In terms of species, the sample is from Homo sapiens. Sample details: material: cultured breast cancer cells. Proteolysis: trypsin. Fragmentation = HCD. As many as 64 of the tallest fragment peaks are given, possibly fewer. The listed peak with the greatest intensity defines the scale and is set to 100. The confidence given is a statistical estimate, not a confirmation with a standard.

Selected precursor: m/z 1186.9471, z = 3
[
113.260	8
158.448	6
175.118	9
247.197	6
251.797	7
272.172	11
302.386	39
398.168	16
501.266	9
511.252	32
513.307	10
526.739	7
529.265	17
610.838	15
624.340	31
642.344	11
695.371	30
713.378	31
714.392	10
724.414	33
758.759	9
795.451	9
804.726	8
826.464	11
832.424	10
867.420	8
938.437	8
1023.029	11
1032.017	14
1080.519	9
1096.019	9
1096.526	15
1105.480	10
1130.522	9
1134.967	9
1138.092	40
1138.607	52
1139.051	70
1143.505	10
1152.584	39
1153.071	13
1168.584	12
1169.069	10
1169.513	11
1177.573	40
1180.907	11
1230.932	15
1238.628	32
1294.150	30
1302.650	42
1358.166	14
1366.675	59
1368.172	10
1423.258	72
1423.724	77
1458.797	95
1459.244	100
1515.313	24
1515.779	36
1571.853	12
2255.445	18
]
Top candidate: EAGSALLALQQTALQEDQENINPEKAAPVQQPR selected as M+1 (0.55); alternatively EAGSALLALQ(+0.98)QTALQEDQENINPEKAAPVQQPR (0.30)
Source protein: Cyclin-A2 (CCNA2, P20248) | Protein positions: 13-45 | Measured neutral mass: 3557.819 Da (M+1 peak)
Annotation, assuming the first:
ion	m/z
y1+	175.118
y2+	272.172
y6+	724.414
y7+	795.451
y11++	610.838
y18++	1032.017
y19++	1096.019
y20++	1152.584
y22++	1238.628
y23++	1302.650
y24++	1366.675
y27++	1515.313
y28++	1571.853
b6+	529.265
b7+	642.344
b8+	713.378
b9+	826.464
b29++	1515.779
y23-NH3++	1294.150
y24-NH3++	1358.166
b5-H2O+	398.168
b6-H2O+	511.252
b7-H2O+	624.340
b8-H2O+	695.371
a6+	501.266
y19++ isotope	1096.526